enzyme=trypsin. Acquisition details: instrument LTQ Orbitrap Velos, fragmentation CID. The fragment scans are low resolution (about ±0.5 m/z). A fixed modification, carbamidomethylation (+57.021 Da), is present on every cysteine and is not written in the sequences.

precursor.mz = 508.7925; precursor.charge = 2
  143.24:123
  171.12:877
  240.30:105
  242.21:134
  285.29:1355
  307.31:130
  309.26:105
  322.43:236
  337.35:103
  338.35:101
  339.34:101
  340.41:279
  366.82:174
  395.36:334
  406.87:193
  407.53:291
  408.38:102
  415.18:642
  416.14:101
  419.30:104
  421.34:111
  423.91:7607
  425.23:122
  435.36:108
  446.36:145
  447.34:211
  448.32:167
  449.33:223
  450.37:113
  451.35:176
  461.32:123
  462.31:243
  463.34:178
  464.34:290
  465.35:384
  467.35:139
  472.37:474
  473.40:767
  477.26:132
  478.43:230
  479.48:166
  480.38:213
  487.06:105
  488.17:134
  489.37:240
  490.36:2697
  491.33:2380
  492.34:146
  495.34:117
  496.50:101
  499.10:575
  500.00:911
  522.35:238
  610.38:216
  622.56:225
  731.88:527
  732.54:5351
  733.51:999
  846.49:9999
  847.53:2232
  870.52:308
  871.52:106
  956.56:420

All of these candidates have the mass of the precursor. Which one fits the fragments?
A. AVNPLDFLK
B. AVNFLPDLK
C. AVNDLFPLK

Final answer: A, AVNPLDFLK. Matched b and y ions by option: 12 for A, 9 for B and 9 for C.

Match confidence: very strong, 99%
Annotated peaks:
ion	m/z
y7	846.49
y7^2	423.91
y6	732.54
y7 M+1	847.53
b3	285.29
y6 M+1	733.51
precursor-18^2	500.00
b2	171.12
y8^2	473.40
b8	870.52
y8-18^2	464.34
y4	522.35
b5-17	478.43
b6	610.38
b8 M+1	871.52